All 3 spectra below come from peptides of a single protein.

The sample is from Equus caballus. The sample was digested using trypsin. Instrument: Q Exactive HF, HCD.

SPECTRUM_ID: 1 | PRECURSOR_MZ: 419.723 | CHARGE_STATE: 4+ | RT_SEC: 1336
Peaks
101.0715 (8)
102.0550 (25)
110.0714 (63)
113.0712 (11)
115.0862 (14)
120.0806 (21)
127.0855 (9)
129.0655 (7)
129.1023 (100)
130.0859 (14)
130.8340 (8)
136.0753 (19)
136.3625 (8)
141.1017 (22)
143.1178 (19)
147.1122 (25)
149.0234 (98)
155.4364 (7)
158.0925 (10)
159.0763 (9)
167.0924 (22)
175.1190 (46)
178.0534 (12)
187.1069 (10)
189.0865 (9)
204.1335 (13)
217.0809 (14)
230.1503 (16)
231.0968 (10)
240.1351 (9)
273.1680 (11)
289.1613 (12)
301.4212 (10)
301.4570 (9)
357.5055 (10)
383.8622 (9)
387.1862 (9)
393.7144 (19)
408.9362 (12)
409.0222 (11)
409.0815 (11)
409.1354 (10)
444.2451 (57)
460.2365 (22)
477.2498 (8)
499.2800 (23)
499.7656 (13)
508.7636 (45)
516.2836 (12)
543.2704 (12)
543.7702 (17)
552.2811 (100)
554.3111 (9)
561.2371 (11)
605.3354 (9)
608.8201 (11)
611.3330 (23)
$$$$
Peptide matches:
  TKTEISETNRNINR | almost certain
Ions assigned: 102.0550 Imm-E, 158.0925 y1-NH3, 175.1190 y1, 230.1503 b2, 289.1613 y2, 393.7144 y6++, 444.2451 y7++, 460.2365 b4, 499.7656 y8-H2O++, 508.7636 y8++, 516.2836 y4, 543.2704 y9-H2O++, 543.7702 y9-NH3++, 552.2811 y9++, 608.8201 y10++

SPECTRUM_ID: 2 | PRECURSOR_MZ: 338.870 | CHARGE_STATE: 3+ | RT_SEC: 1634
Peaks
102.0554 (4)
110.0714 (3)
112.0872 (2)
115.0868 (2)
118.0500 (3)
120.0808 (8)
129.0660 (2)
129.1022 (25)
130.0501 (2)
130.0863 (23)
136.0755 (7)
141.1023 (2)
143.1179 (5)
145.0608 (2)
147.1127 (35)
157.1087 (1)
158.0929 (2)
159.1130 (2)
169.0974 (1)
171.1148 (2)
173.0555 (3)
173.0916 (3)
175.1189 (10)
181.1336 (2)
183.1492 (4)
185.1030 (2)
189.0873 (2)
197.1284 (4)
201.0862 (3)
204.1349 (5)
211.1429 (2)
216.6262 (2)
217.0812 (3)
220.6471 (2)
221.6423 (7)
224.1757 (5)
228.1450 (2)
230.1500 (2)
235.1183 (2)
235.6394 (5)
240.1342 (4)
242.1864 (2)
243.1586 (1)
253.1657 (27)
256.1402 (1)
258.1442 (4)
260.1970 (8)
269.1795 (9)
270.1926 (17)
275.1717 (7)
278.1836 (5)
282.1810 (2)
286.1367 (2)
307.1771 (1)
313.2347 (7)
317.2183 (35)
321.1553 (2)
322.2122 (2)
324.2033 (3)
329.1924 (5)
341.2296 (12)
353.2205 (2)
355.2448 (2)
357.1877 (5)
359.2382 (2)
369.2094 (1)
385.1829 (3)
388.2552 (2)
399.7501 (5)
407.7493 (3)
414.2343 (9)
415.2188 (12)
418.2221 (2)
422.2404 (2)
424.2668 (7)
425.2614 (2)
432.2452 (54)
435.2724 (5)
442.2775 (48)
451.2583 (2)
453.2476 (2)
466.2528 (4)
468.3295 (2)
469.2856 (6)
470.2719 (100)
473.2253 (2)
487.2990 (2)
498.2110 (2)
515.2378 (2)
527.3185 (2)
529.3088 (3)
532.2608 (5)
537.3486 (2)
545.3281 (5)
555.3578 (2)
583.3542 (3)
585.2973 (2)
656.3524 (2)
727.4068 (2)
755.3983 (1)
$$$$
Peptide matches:
  LRAEIDGLK | almost certain
Ions assigned: 102.0554 Imm-E, 112.0872 Imm-R-NH3, 129.1022 y1-H2O, 130.0863 y1-NH3, 145.0608 int(DG-CO), 147.1127 y1, 159.1130 y3++, 173.0555 int(DG), 173.0916 int(AE-CO), 201.0862 int(AE), 216.6262 y4++, 228.1450 int(RA), 235.6394 b4++, 242.1864 y2-H2O, 253.1657 b2-NH3, 260.1970 y2, 270.1926 b2, 313.2347 a3, 317.2183 y3, 324.2033 b3-NH3, 341.2296 b3, 357.1877 int(RAE), 414.2343 y4-H2O, 415.2188 y4-NH3, 432.2452 y4, 442.2775 a4, 451.2583 y8++, 453.2476 b4-NH3, 470.2719 b4, 527.3185 y5-H2O, 545.3281 y5, 555.3578 a5, 583.3542 b5, 727.4068 a7, 755.3983 b7

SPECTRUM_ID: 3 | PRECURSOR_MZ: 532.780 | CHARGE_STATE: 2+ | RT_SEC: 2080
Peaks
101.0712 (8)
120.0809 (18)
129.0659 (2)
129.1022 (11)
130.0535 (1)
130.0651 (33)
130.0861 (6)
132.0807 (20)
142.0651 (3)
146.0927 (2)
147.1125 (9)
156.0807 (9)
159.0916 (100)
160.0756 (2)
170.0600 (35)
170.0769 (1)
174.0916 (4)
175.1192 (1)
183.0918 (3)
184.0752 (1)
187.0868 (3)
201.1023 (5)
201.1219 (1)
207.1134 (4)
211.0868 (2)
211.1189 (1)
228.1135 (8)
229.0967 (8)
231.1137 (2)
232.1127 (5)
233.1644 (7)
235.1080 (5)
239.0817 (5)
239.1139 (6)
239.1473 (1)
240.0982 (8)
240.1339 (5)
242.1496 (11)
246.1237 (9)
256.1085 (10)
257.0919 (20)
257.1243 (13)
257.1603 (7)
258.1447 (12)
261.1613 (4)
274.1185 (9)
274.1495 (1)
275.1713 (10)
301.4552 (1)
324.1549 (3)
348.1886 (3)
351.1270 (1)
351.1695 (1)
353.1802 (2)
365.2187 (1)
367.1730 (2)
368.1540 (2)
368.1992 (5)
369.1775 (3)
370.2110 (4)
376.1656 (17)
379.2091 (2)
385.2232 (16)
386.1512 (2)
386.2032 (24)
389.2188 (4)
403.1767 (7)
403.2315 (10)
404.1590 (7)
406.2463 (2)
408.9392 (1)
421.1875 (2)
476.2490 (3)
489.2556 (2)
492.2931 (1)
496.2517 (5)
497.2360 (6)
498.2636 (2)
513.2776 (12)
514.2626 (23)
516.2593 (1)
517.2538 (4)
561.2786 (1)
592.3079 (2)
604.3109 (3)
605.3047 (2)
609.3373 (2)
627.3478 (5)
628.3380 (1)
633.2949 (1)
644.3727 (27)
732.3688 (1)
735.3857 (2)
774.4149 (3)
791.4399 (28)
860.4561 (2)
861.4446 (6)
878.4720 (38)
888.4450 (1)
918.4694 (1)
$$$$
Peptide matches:
  WSFLQQQK | almost certain
Ions assigned: 101.0712 Imm-Q, 120.0809 Imm-F, 129.1022 y1-H2O, 130.0861 y1-NH3, 147.1125 y1, 159.0916 Imm-W, 207.1134 int(SF-CO), 233.1644 int(FL-CO), 235.1080 int(SF), 242.1496 int(LQ), 246.1237 a2, 256.1085 b2-H2O, 257.1243 int(QQ), 257.1603 y2-H2O, 258.1447 y2-NH3, 261.1613 int(FL), 274.1185 b2, 275.1713 y2, 348.1886 int(SFL), 370.2110 int(LQQ), 386.2032 y3-NH3, 389.2188 int(FLQ), 403.1767 b3-H2O, 403.2315 y3, 421.1875 b3, 476.2490 int(SFLQ), 498.2636 int(LQQQ), 513.2776 y4-H2O, 514.2626 y4-NH3, 516.2593 b4-H2O, 627.3478 y5-NH3, 644.3727 y5, 774.4149 y6-NH3, 791.4399 y6, 860.4561 y7-H2O, 861.4446 y7-NH3, 878.4720 y7

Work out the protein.
Keratin, type II cytoskeletal 8 (KRT8, A0A5F5PVN6).

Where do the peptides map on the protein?
WSFLQQQK (129-136), TKTEISETNRNINR (309-322), LRAEIDGLK (323-331).

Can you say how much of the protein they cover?
They cover 31 of 513 residues (6%).